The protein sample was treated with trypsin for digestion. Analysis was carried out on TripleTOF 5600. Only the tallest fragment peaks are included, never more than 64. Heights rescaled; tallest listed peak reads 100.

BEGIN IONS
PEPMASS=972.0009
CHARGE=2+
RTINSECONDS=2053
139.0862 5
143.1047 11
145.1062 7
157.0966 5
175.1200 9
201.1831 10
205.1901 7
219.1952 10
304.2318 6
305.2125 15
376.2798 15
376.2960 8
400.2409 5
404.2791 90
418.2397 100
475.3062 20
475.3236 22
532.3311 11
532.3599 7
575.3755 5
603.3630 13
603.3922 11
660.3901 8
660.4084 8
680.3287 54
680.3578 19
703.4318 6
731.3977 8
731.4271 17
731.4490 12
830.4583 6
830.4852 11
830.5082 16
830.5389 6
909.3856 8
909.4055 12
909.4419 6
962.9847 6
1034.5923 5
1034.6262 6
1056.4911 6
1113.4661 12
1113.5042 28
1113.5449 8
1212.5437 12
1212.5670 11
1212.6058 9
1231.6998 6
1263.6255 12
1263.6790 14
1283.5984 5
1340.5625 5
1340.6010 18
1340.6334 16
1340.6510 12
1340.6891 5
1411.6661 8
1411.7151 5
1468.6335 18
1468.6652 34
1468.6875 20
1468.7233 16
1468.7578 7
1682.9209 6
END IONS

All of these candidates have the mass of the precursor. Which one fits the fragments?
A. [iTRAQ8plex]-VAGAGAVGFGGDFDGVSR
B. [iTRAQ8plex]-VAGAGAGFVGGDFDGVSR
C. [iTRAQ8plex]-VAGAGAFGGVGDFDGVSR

Choice A ([iTRAQ8plex]-VAGAGAVGFGGDFDGVSR). Matches (b and y ions) = 19 for A, 16 for B and 14 for C.

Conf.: very strong
Matched peaks:
157.0966 int. VG
175.1200 y1+
305.2125 cleaved tag
376.2798 a1+
404.2791 b1+
418.2397 y4+
475.3236 b2+
532.3311 b3+
660.3901 b5+
680.3287 y6+
731.4271 b6+
830.5082 b7+
909.4055 y9+
962.9847 prec-H2O++
1034.5923 b9+
1056.4911 y10+
1113.5042 y11+
1212.5670 y12+
1263.6790 b12+
1283.5984 y13+
1340.6334 y14+
1411.6661 y15+
1468.6875 y16+